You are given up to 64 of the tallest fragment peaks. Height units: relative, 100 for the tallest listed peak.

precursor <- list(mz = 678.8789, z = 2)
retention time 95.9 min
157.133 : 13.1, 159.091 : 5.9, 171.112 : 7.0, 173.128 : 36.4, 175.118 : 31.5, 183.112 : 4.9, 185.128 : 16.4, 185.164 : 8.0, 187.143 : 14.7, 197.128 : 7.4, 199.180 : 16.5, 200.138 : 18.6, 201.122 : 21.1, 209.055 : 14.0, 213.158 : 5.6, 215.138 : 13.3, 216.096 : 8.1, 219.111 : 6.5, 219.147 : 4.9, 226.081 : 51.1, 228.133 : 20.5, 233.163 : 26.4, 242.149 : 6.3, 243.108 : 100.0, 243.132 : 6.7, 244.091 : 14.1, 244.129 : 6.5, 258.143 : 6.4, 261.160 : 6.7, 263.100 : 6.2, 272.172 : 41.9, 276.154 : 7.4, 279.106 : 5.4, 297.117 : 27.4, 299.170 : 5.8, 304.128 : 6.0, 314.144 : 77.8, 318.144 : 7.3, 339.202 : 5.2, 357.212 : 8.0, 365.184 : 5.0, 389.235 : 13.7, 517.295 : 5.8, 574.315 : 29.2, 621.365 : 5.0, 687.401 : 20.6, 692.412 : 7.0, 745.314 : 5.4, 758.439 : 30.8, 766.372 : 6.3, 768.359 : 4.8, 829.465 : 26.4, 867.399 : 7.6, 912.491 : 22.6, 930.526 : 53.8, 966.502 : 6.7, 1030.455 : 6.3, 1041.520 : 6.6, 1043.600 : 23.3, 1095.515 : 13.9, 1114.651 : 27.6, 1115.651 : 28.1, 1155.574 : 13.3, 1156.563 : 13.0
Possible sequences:
1. NQALTAALGQIEK [99%]
Elemental formula: C58H101N17O20 | Matched intensity: 59% | Cleavages seen: 10 of 12 | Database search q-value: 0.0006 | Measured neutral mass: 1355.743 Da | Order not shown by the fragments: N1-Q2, E12-K13
Identified fragments: 243.11 b2; 314.14 b3; 930.53 y9; 226.08 b2-NH3; 758.44 y7; 574.32 y5; 1115.65 y11 M+1; 1114.65 y11; 297.12 b3-NH3; 829.47 y8; 1043.60 y10; 687.40 y6; 185.13 internal-AL; 187.14 internal-LT-CO; 389.24 y3; 215.14 internal-LT; 157.13 internal-AL-CO; 357.21 internal-ALTA; 197.13 internal-LT-H2O; 276.15 y2; 171.11 internal-LG; 243.13 internal-IE; 244.13 internal-TAA; 258.14 y2-H2O; 242.15 internal-QI; 299.17 internal-LGQ; 517.30 y4

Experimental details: Protease used: trypsin. Spectra were acquired on Q Exactive.